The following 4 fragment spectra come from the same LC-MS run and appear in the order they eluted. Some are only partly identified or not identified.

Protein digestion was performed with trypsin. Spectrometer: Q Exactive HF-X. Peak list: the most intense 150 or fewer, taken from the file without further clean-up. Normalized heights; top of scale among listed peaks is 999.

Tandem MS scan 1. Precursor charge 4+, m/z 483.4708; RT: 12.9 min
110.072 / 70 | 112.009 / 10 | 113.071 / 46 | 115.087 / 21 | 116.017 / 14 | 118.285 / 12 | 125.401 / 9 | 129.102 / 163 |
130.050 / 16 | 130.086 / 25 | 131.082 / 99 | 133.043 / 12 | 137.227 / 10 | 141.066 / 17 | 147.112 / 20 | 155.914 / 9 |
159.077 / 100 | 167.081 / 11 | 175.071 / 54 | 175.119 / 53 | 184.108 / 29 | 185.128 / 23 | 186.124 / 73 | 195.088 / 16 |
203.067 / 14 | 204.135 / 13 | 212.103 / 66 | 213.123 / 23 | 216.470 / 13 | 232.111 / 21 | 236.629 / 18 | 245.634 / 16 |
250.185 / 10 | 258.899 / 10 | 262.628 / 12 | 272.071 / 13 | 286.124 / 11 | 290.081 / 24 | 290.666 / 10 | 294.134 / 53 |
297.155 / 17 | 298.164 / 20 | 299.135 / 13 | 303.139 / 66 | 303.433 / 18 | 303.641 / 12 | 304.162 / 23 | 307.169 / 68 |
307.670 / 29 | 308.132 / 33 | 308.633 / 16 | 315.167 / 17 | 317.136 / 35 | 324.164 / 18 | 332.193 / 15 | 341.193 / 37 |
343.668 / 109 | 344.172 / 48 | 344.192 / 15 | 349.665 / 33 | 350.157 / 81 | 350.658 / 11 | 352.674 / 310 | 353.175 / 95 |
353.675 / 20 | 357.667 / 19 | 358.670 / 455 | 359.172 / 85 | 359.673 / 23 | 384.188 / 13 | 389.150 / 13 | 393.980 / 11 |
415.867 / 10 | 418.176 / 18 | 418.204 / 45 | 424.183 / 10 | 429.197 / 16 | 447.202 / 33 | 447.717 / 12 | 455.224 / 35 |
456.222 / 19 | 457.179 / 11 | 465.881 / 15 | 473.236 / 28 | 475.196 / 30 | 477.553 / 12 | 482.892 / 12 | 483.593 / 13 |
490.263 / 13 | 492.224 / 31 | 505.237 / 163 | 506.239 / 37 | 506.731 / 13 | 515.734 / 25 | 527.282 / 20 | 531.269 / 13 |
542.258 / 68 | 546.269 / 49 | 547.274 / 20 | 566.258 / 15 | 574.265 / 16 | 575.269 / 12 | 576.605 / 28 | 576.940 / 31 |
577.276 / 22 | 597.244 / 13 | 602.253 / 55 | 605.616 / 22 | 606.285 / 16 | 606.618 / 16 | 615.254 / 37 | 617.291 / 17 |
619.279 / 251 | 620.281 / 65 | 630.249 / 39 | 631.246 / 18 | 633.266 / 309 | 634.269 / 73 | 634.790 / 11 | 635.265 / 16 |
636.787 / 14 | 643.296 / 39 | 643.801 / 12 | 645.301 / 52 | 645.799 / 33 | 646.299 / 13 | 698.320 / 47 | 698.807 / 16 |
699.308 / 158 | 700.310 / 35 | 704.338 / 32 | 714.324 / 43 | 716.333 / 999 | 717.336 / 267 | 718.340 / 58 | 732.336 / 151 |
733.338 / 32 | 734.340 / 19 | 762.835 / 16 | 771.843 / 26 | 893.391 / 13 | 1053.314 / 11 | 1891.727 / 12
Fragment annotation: y1 +K at 147.112 | y2 +G at 204.135 | y3 +H at 341.193 | y6 +GWD at 699.308 | y8 +GH at 893.391 | y8 2+ at 447.202 | y9 2+ +H at 515.734 | y10 2+ +T at 566.258 | y12 2+ +GP at 643.296 | y12 3+ at 429.197 | y14 2+ +EQ at 771.843 | y16 3+ +GK at 576.605 | y17 3+ +S at 605.616 | b2 +DS at 203.067 | b14 3+ at 492.224 | y1-H2O at 129.102 | y1-NH3 at 130.086 | y2-H2O at 186.124 | y3-NH3 at 324.164 | y9-H2O 2+ at 506.731 | y12-NH3 2+ at 634.790 | y13-H2O 2+ at 698.320 | y13-NH3 2+ at 698.807 | y14-H2O 2+ at 762.835 | a2 at 175.071 | imm. H at 110.072 | y16 3+ 13C at 576.940 | y16 3+ 13C2 at 577.276 | y12 2+ 13C at 643.801 | y6 13C at 700.310
Leading candidate: DSGKEQGPTHGHGWDHGK as its M+1 isotope - high, 90%

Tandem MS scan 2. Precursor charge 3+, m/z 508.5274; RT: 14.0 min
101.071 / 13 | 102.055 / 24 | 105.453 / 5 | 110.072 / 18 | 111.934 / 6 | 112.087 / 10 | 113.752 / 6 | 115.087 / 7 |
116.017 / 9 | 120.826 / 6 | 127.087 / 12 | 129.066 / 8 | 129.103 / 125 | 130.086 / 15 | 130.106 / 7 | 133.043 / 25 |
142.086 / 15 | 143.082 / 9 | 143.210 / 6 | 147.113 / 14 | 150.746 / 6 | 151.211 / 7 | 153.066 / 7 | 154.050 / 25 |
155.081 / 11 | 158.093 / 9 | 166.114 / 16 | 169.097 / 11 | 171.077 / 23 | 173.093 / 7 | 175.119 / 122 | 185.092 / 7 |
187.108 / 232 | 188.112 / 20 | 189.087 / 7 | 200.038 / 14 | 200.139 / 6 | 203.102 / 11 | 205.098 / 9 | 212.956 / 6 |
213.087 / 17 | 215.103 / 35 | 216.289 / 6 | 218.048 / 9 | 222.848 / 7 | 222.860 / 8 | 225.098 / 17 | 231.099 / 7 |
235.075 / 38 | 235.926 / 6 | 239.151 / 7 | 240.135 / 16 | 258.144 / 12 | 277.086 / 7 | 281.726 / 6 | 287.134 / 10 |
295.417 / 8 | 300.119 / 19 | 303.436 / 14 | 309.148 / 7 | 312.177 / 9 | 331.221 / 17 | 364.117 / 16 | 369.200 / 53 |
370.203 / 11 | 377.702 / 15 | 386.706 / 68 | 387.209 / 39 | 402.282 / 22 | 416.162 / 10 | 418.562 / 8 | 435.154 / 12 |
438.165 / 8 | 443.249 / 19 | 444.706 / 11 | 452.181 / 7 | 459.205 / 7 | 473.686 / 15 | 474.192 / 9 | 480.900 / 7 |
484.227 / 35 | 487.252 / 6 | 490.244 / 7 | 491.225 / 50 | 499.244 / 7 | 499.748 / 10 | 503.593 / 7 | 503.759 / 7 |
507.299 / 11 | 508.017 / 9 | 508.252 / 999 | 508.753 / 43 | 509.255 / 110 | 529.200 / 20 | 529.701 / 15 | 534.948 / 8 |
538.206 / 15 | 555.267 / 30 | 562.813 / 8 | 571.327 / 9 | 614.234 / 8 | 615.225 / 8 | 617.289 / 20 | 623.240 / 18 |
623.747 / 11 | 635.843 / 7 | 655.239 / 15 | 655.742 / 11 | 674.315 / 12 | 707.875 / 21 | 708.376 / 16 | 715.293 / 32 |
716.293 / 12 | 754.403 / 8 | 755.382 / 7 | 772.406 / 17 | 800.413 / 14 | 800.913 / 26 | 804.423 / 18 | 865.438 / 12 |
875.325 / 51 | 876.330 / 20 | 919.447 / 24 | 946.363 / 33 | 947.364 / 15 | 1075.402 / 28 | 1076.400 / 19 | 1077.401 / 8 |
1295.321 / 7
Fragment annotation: y1 +R at 175.119 | y2 +H at 312.177 | y3 +G at 369.200 | y4 +D at 484.227 | y5 +A at 555.267 | y6 +C(+57.02) at 715.293 | y7 +C(+57.02) at 875.325 | y7 2+ at 438.165 | y8 +A at 946.363 | y8 2+ at 473.686 | y9 +E at 1075.402 | y9 2+ at 538.206 | y11 2+ +SM(+15.99) at 655.239 | b2 +DV at 215.103 | y1-NH3 at 158.093 | y9-H2O 2+ at 529.200 | y11-CH4SO 2+ at 623.240 | a2 at 187.108 | int(SM(+15.99)E) at 364.117 | int(SM(+15.99)EA) at 435.154 | imm. E at 102.055 | imm. H at 110.072 | imm. R-NH3 at 112.087 | imm. C(cam) at 133.043 | a2 13C at 188.112 | y3 13C at 370.203 | y8 2+ 13C at 474.192 | y9-H2O 2+ 13C at 529.701 | y11-CH4SO 2+ 13C at 623.747 | y11 2+ 13C at 655.742 | y6 13C at 716.293 | y7 13C at 876.330 | y8 13C at 947.364 | y9 13C at 1076.400 | y9 13C2 at 1077.401
Leading candidate: DVSM(+15.99)EAC(+57.02)C(+57.02)ADGHR - very high, 99%

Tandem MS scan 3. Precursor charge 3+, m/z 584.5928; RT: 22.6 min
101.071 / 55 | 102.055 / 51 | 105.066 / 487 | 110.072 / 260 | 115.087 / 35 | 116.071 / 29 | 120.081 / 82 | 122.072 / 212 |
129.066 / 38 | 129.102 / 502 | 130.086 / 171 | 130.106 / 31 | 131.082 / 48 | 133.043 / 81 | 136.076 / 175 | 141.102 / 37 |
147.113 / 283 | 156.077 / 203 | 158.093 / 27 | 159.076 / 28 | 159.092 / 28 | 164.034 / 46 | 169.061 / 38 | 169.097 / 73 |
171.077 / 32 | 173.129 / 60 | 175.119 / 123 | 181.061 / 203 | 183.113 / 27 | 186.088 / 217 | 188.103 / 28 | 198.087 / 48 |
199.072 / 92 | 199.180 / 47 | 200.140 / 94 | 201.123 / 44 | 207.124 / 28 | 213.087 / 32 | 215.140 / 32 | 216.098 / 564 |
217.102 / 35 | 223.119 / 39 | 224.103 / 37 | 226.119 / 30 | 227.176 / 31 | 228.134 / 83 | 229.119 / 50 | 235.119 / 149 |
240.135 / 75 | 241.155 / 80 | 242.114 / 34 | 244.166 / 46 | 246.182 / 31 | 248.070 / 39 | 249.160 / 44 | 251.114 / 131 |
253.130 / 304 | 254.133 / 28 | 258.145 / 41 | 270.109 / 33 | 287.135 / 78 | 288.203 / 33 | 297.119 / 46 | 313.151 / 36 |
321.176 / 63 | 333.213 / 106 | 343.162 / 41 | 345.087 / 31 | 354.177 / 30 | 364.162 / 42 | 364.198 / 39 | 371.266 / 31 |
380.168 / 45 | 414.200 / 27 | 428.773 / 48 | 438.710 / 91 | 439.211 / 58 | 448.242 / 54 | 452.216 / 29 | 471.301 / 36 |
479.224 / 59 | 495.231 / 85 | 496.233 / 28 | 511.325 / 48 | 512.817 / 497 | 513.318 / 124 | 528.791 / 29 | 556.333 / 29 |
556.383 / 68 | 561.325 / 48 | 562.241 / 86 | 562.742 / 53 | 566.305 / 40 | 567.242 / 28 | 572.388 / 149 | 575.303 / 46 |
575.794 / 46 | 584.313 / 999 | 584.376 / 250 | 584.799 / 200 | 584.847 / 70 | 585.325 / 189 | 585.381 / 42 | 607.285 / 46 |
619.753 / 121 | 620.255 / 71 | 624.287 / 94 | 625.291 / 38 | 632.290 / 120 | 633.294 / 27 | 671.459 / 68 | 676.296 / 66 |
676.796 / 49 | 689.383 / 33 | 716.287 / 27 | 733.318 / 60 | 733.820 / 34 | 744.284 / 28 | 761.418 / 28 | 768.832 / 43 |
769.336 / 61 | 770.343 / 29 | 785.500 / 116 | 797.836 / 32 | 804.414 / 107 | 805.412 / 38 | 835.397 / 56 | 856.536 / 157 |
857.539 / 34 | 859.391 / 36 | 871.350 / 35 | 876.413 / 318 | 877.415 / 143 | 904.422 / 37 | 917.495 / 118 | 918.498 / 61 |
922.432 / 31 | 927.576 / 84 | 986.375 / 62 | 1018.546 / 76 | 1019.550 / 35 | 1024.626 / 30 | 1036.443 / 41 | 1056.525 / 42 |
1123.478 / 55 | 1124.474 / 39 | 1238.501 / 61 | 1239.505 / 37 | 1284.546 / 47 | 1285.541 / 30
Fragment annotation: y1 +H at 156.077 | y2 +P at 253.130 | y4 +NQ at 495.231 | y5 +H at 632.290 | y7 +PF at 876.413 | y7 2+ at 438.710 | y8 +C(+57.02) at 1036.443 | y9 +S at 1123.478 | y9 2+ at 562.241 | y10 +D at 1238.501 | y10 2+ at 619.753 | y11 2+ +L at 676.296 | y12 2+ +N at 733.318 | y13 2+ +A at 768.832 | b2 +SQ at 216.098 | b3 +A at 287.135 | y2-H2O at 235.119 | y3-NH3 at 364.162 | y7-NH3 at 859.391 | b2-H2O at 198.087 | b2-NH3 at 199.072 | b3-NH3 at 270.109 | a2 at 188.103 | int(NLD) at 343.162 | int(HNQ) at 380.168 | int(ANLD) at 414.200 | int(PFHN) at 496.233 | int(PFHNQ) at 624.287 | imm. Q at 101.071 | imm. H at 110.072 | imm. F at 120.081 | imm. C(cam) at 133.043 | b2 13C at 217.102 | y2 13C at 254.133 | y7 2+ 13C at 439.211 | y9 2+ 13C at 562.742 | y10 2+ 13C at 620.255 | int(PFHNQ) 13C at 625.291 | y5 13C at 633.294 | y11 2+ 13C at 676.796 | y12 2+ 13C at 733.820 | y13 2+ 13C at 769.336 | y7 13C at 877.415 | y9 13C at 1124.474 | y10 13C at 1239.505
Leading candidate: SQANLDSC(+57.02)PFHNQPH - very high, 99%

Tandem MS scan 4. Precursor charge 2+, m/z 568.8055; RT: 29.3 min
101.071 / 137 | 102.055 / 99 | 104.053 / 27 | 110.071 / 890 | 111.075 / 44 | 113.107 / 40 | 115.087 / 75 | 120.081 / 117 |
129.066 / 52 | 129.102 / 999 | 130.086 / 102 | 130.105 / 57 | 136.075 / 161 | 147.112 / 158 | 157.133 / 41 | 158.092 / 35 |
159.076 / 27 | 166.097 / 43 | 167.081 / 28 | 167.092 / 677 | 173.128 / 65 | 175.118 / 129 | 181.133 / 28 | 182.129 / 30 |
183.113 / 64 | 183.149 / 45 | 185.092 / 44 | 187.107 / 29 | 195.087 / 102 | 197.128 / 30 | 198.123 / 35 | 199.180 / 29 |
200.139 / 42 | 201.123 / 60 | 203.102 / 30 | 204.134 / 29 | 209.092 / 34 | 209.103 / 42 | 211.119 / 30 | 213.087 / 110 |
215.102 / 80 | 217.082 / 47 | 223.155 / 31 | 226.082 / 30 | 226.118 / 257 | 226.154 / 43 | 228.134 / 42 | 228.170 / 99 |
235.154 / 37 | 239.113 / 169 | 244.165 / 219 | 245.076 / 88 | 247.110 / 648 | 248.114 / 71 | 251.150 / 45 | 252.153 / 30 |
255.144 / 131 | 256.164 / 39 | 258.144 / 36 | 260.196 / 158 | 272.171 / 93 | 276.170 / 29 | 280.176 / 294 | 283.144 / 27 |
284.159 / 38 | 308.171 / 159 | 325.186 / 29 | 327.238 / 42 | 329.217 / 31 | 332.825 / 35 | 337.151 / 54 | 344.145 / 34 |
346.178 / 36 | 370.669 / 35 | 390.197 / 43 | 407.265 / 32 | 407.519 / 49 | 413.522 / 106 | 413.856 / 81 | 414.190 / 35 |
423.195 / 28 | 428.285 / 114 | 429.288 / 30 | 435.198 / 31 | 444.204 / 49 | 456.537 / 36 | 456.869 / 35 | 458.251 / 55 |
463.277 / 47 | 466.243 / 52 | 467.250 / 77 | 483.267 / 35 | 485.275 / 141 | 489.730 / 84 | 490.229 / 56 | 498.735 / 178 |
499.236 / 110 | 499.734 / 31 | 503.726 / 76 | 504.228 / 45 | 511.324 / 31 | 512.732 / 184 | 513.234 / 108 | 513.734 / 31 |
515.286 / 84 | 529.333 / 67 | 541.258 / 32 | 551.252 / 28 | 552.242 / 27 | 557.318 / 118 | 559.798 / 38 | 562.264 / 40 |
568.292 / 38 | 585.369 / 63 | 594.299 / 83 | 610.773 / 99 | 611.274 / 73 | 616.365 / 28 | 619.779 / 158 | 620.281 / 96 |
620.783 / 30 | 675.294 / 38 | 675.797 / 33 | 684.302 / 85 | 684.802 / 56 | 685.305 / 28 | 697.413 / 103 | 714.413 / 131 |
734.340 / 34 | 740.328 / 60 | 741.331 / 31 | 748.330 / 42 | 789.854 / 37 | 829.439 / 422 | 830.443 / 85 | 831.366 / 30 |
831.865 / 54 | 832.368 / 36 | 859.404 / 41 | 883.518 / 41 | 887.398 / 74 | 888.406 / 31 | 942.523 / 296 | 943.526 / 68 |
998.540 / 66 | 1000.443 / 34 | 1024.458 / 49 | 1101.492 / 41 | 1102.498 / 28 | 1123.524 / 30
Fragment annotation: y1 +R at 175.118 | y2 +P at 272.171 | y5 +LSL at 585.369 | y6 +E at 714.413 | y7 +D at 829.439 | y8 +I at 942.523 | b2 +H(+57.02)I at 308.171 | b3 +D at 423.195 | b4 +E at 552.242 | y1-NH3 at 158.092 | y2-NH3 at 255.144 | y4-NH3 2+ at 228.134 | b6-H2O at 734.340 | a1 at 167.092 | a2 at 280.176 | p-H2O 2+ at 559.798 | imm. E at 102.055 | imm. H at 110.071 | imm. H 13C at 111.075 | y7 13C at 830.443 | y8 13C at 943.526
Leading candidate: H(+57.02)IDELSLPR - moderate, 70% or (+57.02)-HIDELSLPR - very low, 20%
The site of the modification is ambiguous.